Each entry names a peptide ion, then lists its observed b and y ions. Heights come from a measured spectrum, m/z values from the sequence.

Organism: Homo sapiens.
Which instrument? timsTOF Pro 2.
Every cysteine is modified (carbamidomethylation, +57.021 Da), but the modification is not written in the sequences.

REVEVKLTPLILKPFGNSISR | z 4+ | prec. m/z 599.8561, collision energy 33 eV
371.216 11 b6 2+
385.219 60 b3
427.758 57 b7 2+
503.277 53 y9 2+
514.262 61 b4
576.310 48 y5
583.351 33 b10 2+
613.330 24 b5
616.362 26 y11 2+
633.331 49 y6
672.904 49 y12 2+
721.430 36 y13 2+
741.425 83 b6
780.400 29 y7
877.453 100 y8
955.557 56 b8
1005.548 28 y9
1118.632 36 y10
1231.716 34 y11

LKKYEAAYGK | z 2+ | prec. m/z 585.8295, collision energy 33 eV
367.198 100 y3
438.235 65 y4
509.272 54 y5
638.314 75 y6
801.378 49 y7
929.473 51 y8
967.525 49 b8

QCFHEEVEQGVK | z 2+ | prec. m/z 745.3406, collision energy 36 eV
303.203 94 y3
431.261 100 y4
436.165 77 b3
560.304 21 y5
573.224 40 b4
659.372 35 y6
788.415 71 y7
831.309 65 b6
917.457 55 y8
930.377 77 b7
1054.516 73 y9
1059.420 58 b8
1187.479 18 b9
1201.585 74 y10
1244.500 34 b10
1343.568 35 b11